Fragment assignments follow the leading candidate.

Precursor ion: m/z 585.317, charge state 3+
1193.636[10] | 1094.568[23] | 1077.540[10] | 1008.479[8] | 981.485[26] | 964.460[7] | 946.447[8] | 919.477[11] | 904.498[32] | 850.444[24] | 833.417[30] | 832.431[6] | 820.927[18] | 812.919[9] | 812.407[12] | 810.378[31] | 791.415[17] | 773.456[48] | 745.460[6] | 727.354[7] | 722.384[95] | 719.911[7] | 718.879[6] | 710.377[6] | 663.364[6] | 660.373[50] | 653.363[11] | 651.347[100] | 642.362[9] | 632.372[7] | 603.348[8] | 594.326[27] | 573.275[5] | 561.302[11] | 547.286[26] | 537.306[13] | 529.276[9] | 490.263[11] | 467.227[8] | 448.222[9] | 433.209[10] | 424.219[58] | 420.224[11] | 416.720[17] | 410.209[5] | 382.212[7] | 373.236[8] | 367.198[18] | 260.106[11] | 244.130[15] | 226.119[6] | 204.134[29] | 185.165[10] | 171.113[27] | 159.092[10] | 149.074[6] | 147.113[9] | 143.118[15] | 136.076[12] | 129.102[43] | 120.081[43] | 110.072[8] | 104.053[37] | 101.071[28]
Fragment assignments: 101.071 [Q immonium]; 104.053 [M immonium]; 120.081 [F immonium]; 129.102 [y1-H2O]; 136.076 [Y immonium]; 143.118 [a2]; 147.113 [y1]; 171.113 [b2]; 204.134 [y2]; 244.130 [int(DK)]; 260.106 [int(MQ)]; 367.198 [y3]; 424.219 [y4]; 433.209 [b4]; 448.222 [int(GFDK)]; 490.263 [int(FDKV)]; 537.306 [y5]; 561.302 [b5]; 594.326 [y6]; 642.362 [b6-H2O]; 651.347 [y7]; 660.373 [b6]; 718.879 [y14++]; 722.384 [y8]; 745.460 [a7]; 773.456 [b7]; 812.407 [y16-NH3++]; 820.927 [y16++]; 833.417 [y9-NH3]; 850.444 [y9]; 904.498 [b8]; 964.460 [y10-NH3]; 981.485 [y10]; 1077.540 [y11-NH3]; 1094.568 [y11]; 1193.636 [y12]
Rank 1: LGFDKVIMQAGGIGYGK
Assignment confidence: 0.99
PTMs: none
Chemical formula: C80H128N20O22S
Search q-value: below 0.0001
Protein match: Phosphoribosylformylglycinamidine synthase (purL, F0RIM6)
Residues: 366-382
Organism: Cellulophaga lytica
Order taken from the database: none

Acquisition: The study covers Cellulophaga lytica and Pseudosulfitobacter pseudonitzschiae. Recorded for this sample: material: cells from agar colonies; medium: RMAR agar (1.2% agar). Digestion was done with trypsin. How were the spectra acquired? On Orbitrap Exploris 480, using HCD.